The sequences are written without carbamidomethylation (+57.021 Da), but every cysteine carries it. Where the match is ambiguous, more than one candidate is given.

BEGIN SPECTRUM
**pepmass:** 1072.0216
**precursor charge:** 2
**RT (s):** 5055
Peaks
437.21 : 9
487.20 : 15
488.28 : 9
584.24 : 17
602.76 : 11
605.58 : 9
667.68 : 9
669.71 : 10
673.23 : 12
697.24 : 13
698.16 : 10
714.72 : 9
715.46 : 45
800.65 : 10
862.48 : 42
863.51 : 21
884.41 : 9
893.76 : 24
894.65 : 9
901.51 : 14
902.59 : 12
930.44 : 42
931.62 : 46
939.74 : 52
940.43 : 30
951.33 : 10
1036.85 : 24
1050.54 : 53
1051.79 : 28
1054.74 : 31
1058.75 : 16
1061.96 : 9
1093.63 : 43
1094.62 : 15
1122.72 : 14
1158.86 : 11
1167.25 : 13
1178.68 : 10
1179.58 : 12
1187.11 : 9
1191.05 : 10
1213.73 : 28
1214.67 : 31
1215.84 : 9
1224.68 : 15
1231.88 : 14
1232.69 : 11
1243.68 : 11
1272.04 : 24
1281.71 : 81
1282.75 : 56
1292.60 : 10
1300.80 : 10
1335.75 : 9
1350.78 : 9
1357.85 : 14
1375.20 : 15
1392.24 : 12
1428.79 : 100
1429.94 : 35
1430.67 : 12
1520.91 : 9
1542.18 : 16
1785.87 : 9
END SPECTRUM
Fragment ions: 930.44 = y8; 1093.63 = y9; 1224.68 = y10; 1281.71 = y11; 1428.79 = y12; 1785.87 = y15; 893.76 = y15^2; 951.33 = y16^2; 715.46 = b6; 862.48 = b7; 1050.54 = b9; 1213.73 = b10; 437.21 = b4-18; 901.51 = b8-18; 1292.60 = b11-18; 863.51 = b7 M+1; 1094.62 = y9 M+1; 1282.75 = y11 M+1; 1429.94 = y12 M+1
Candidate: ELDPFIFGMYPEVEELSK, probability 99%
Elemental formula: C100H147N19O31S
Error: +2.6 ppm
Cleavages seen: 7 of 17

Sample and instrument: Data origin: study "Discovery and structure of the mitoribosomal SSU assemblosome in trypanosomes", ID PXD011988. The biological material was derived from Trypanosoma brucei brucei TREU927. Protease: trypsin. The mass spectrometer used for acquisition was LTQ Orbitrap Elite. Low-resolution MS/MS; allow 0.5 m/z on fragment masses.